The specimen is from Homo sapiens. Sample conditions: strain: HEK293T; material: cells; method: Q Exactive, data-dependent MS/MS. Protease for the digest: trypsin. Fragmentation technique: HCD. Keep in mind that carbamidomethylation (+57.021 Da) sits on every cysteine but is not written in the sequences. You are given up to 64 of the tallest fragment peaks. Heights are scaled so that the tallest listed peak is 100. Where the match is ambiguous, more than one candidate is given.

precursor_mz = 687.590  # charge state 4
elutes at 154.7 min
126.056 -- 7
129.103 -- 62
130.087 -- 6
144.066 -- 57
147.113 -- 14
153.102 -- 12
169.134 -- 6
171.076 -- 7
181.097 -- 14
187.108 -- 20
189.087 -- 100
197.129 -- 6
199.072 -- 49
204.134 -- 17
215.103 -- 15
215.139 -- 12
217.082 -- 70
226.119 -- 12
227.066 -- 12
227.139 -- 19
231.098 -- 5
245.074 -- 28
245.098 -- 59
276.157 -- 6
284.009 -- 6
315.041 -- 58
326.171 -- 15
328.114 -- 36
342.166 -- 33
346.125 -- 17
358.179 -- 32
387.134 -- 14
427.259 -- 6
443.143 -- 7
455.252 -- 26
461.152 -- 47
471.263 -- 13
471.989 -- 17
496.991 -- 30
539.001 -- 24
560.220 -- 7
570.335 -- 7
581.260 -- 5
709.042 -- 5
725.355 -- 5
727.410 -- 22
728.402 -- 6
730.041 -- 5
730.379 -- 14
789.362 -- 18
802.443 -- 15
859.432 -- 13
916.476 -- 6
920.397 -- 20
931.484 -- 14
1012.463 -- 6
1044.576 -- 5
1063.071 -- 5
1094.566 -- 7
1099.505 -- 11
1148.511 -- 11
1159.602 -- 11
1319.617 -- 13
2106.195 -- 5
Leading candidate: DTEDVPM[+15.9949]ILVGNKCDLEDERVVGK
Confidence in the match: 99%
Mods: oxidation on M7
Intensity explained: 48%
Backbone bonds with an ion: 12 of 23
Protein match: Ras-related protein Rap-1A (RAP1A, P62834)
Location: 105-128
Taxon: Homo sapiens
Marked peaks: 147.113 = y1; 204.134 = y2; 802.443 = y7; 931.484 = y8; 1044.576 = y9; 1159.602 = y10; 1319.617 = y11; 859.432 = y15^2+; 1094.566 = y19^2+; 730.041 = y19^3+; 217.082 = b2; 346.125 = b3; 461.152 = b4; 560.220 = b5; 129.103 = y1-H2O; 130.087 = y1-NH3; 187.108 = y2-NH3; 199.072 = b2-H2O; 328.114 = b3-H2O; 443.143 = b4-H2O; 1012.463 = b9-H2O; 189.087 = a2; 358.179 = internal-PM[+15.9949]I; 471.263 = internal-PM[+15.9949]IL; 570.335 = internal-PM[+15.9949]ILV